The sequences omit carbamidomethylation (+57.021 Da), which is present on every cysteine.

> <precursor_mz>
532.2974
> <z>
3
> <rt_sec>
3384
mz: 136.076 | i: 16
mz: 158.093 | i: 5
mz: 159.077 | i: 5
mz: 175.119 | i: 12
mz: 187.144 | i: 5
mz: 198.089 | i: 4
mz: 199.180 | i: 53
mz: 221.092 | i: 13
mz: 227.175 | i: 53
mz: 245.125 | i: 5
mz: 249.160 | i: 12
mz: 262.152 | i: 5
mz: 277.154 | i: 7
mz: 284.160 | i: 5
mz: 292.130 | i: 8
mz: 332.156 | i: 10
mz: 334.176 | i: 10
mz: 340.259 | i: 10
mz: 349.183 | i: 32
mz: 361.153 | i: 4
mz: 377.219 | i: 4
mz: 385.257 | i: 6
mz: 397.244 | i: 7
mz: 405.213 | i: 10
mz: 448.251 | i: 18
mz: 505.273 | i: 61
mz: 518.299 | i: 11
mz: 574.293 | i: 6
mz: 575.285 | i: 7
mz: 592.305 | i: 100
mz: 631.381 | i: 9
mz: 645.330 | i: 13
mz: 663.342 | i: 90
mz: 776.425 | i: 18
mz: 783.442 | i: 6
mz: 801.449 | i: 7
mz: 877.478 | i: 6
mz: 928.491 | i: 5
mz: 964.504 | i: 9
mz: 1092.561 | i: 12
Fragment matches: y1 at 175.119 | y2 at 262.152 | y3 at 349.183 | y4 at 448.251 | y5 at 505.273 | y6 at 592.305 | y7 at 663.342 | y8 at 776.425 | y9 at 877.478 | y10 at 964.504 | b2 at 227.175 | y1-NH3 at 158.093 | y2-NH3 at 245.125 | y3-NH3 at 332.156 | y6-H2O at 574.293 | y7-H2O at 645.330 | a2 at 199.180 | internal AS at 159.077 | internal IY-CO at 249.160 | internal IY at 277.154 | imm(Y) at 136.076
Assignment: LIYR[Methyl]ASTLASGVSSR (very likely, 85%) / anything else (long shot, 15%)
Molecular formula: C69H119N21O22
Error: -8.4 ppm
Order taken from the database: Y3-A5

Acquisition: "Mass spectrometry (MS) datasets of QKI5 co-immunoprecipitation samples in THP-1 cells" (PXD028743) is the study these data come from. The biological source of the sample is Homo sapiens. Sample details: strain: THP-1; material: nuclear lysate; treatment: IgG control immunoprecipitation. For digestion, trypsin was used. The instrument was Q Exactive, and the fragmentation method was HCD.